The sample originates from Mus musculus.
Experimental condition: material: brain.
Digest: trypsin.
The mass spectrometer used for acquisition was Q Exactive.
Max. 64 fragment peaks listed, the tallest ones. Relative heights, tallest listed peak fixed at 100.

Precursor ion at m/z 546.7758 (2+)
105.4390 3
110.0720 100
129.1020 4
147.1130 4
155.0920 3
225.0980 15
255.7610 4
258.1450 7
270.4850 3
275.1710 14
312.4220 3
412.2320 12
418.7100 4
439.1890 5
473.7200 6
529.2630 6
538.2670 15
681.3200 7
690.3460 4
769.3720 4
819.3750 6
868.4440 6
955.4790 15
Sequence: HSVDELHQK - 0.99
Elemental formula: C46H73N15O16
Theoretical neutral mass: 1091.5360 Da
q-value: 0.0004
Species: Mus musculus
Residues the ladder does not order: E5-L6
Assignments:
105.4390 3 ?
110.0720 100 immonium H
129.1020 4 y1-H2O
147.1130 4 y1
155.0920 3 ?
225.0980 15 b2
255.7610 4 ?
258.1450 7 y2-NH3
270.4850 3 ?
275.1710 14 y2
312.4220 3 ?
412.2320 12 y3
418.7100 4 ?
439.1890 5 b4
473.7200 6 b8(2+)
529.2630 6 ?
538.2670 15 p-NH3(2+)
681.3200 7 b6
690.3460 4 ?
769.3720 4 y6
819.3750 6 ?
868.4440 6 y7
955.4790 15 y8